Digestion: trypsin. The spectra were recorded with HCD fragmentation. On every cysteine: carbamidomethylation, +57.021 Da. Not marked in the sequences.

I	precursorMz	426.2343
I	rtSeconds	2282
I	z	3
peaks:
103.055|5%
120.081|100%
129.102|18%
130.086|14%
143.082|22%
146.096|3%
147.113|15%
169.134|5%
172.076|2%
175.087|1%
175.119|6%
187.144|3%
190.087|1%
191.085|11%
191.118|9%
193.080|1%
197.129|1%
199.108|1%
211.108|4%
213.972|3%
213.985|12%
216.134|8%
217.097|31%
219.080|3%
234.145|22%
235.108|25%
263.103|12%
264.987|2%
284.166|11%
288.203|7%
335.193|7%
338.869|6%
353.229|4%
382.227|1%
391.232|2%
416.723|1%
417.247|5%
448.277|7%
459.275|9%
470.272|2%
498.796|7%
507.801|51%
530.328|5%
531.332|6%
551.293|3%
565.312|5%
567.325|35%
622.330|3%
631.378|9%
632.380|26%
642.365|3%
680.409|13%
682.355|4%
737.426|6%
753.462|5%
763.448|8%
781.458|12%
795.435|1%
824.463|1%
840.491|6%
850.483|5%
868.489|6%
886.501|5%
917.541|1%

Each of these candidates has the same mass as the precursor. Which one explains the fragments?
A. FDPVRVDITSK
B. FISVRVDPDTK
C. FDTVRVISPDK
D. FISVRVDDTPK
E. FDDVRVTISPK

FDPVRVDITSK (A).

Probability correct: 99%
Fragment assignments:
  120.081 imm F
  507.801 y9²⁺
  567.325 internal PVRVD
  235.108 a2
  234.145 y2
  129.102 y1-H2O
  147.113 y1
  130.086 y1-NH3
  680.409 internal PVRVDI
  263.103 b2
  459.275 y8²⁺
  216.134 y2-H2O
  335.193 y3
  498.796 y9-H2O²⁺
  448.277 y4
  338.869 y9³⁺
  169.134 internal PV-CO
  565.312 y10²⁺
  353.229 internal PVR
  470.272 internal VRVD
  197.129 internal PV
  917.541 y8